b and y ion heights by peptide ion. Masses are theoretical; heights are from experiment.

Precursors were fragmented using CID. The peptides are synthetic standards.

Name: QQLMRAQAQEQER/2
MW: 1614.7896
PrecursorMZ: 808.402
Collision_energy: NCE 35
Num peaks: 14
432.220 71 y3
561.263 29 y4
657.350 29 b5
680.344 43 y11(2+)
689.321 29 y5
744.373 43 y12(2+)
760.358 71 y6
856.446 29 b7
888.417 29 y7
927.483 14 b8
959.454 100 y8
1055.542 43 b9
1184.584 86 b10
1441.685 86 b12

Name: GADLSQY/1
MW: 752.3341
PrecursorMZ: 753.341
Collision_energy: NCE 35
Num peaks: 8
244.093 2 b3
310.140 16 y2
357.177 10 b4
397.172 19 y3
444.209 28 b5
510.256 7 y4
572.267 100 b6
625.283 9 y5

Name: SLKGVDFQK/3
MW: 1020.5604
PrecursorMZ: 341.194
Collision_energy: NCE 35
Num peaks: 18
147.113 4 y1
201.123 18 b2
211.624 12 y3(2+)
243.158 2 b5(2+)
269.137 35 y4(2+)
275.171 10 y2
300.671 21 b6(2+)
318.671 5 y5(2+)
329.218 13 b3
374.205 1 b7(2+)
386.240 2 b4
411.229 100 y7(2+)
422.240 27 y3
438.235 7 b8(2+)
467.771 18 y8(2+)
485.308 15 b5
537.267 19 y4
600.335 6 b6